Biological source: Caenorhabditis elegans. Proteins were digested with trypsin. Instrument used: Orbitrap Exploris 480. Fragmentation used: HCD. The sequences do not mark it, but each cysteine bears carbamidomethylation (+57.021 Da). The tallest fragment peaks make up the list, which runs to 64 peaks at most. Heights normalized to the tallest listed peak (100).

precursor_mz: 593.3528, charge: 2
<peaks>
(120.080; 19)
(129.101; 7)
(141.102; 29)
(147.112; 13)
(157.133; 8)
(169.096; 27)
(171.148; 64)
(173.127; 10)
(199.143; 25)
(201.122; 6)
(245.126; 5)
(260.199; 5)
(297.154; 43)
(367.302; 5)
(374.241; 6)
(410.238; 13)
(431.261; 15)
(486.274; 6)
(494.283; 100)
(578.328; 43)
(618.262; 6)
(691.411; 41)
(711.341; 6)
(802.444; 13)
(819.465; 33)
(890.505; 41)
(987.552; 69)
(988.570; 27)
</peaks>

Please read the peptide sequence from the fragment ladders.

Since the precursor at m/z 593.3528 has charge 2+, its neutral mass is 1184.691 Da.

From the C-terminus, the y series, with water plus one proton (19.018) as its origin:
y1 147.112: +128.094 = K
y2 260.199: +113.087 = L/I
y3 374.241: +114.042 = N
y4 431.261: +57.020 = G
y5 578.328: +147.067 = F
y6 691.411: +113.083 = L/I
y7 819.465: +128.054 = Q
y8 890.505: +71.040 = A
y9 987.552: +97.047 = P
The last y ion falls 198.15 short of MH+, which corresponds to tentatively V + V

Combined: (198.15 Da)PAQLFGNLK. These steps give only the mass of each gap. Each L may be isoleucine.

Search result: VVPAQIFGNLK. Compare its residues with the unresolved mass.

VV accounts for the 198.15 gap (calc. 198.137).
Its calculated mass is 1184.692 Da, and the precursor gives 1184.691.

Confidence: 0.99
Ion assignments: 494.283 y9++, 987.552 y9+, 171.148 a2+, 578.328 y5+, 297.154 int(PAQ), 890.505 y8+, 691.411 y6+, 819.465 y7+, 141.102 int(PA-CO), 169.096 int(PA), 199.143 b2+, 120.080 imm F, 431.261 y4+, 410.238 y7++, 802.444 y7-NH3+, 147.112 y1+, 129.101 y1-H2O+, 374.241 y3+, 260.199 y2+